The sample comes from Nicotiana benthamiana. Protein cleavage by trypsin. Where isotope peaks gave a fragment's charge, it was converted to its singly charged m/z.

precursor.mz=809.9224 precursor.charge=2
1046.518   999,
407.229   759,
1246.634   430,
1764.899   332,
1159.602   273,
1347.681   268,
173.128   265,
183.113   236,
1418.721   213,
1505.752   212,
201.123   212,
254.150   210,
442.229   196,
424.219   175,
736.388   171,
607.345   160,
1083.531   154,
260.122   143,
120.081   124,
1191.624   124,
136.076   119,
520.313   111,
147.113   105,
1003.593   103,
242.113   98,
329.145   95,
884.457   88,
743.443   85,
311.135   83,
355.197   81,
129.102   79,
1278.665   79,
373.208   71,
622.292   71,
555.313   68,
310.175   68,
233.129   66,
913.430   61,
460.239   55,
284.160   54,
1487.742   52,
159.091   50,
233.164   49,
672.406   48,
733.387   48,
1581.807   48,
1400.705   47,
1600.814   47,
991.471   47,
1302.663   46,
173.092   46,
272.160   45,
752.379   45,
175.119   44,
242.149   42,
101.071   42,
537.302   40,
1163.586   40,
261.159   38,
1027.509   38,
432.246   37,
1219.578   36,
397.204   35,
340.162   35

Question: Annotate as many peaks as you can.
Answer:
y1 147.113
y2 310.175
y3 407.229
y4 520.313
y5 607.345
y7 2+ 442.229
y8 1046.518
y9 1159.602
y10 1246.634
y11 1347.681
y12 1418.721
y13 1505.752
b2 201.123
b3 272.160
b4 373.208
b5 460.239
b7 736.388
y1-H2O 129.102
y12-H2O 1400.705
y13-H2O 1487.742
b2-H2O 183.113
b3-H2O 254.150
b4-H2O 355.197
b6-H2O 555.313
a2 173.128
a5 432.246
AT internal 173.092
SAT-H2O internal 242.113
SAT internal 260.122
IYF internal 424.219
immonium F 120.081
immonium Y 136.076

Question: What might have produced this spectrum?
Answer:
1. ISATSIYFESLPYK: 99%

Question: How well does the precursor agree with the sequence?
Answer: Calculated m/z: 809.9218; error: +0.8 ppm.

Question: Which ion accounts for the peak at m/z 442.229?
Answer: You are looking at y7 2+ at m/z 442.229, which corresponds to the last 7 residues (FESLPYK), charge 2+.

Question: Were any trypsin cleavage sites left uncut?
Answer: No missed sites.

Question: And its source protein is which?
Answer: Serine hydroxymethyltransferase (LOC104217513, A0A1U7VDD2, Nicotiana sylvestris), residues 147 to 160; number of other genes with the same peptide: 4.